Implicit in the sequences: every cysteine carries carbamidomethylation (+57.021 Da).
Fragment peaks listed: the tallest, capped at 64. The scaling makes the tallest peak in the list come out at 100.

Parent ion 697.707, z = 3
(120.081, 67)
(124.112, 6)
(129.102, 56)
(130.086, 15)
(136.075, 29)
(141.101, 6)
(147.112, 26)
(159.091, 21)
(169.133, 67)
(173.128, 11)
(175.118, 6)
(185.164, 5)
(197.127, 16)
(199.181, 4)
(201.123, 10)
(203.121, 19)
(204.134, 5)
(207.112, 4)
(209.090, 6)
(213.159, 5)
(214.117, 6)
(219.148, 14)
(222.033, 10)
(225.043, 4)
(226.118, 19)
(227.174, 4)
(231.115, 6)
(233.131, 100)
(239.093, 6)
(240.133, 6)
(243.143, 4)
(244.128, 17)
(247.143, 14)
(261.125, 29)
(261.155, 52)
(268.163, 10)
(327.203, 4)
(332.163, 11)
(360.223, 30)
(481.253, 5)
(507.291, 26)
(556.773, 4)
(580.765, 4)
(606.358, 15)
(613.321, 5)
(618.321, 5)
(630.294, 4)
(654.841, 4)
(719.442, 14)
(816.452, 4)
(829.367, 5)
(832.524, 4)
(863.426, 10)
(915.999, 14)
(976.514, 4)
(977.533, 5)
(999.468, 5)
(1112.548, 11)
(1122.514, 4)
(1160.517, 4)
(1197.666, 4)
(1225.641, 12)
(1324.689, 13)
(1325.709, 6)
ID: M(+15.99)LAEDELRDAVLLVFVNK
ID confidence: confident
Calculated monoisotopic mass: 2090.1082 Da
Explained intensity: 60%
Cleavages seen: 10 of 17
From protein: ADP-ribosylation factor 2 (Arf2, Q8BSL7)
Residues: 110-127
Protein's organism: Mus musculus
Neutral mass: 2090.099 Da
Peak identities: a2 = 233.131 | F immonium = 120.081 | y1-H2O = 129.102 | y2 = 261.155 | y3 = 360.223 | b2 = 261.125 | y4 = 507.291 | y1 = 147.112 | y2-NH3 = 244.128 | b2-CH4SO = 197.127 | y1-NH3 = 130.086 | y5 = 606.358 | int(VF) = 247.143 | y6 = 719.442 | int(VF-CO) = 219.148 | b3 = 332.163 | b3-CH4SO = 268.163 | int(VN) = 214.117 | int(VL-CO) = 185.164 | int(VL) = 213.159 | int(LL-CO) = 199.181 | y7 = 832.524 | b10^2 = 580.765 | int(LL) = 227.174 | b10 = 1160.517 | y2-H2O = 243.143 | b11^2 = 630.294

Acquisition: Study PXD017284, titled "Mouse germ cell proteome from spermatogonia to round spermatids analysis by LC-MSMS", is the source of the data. The sample is from Mus musculus. Sample conditions: material: male germ cells; fraction: fraction 4. Digestion: trypsin. The measurements used Q Exactive HF as the mass spectrometer and HCD for fragmentation.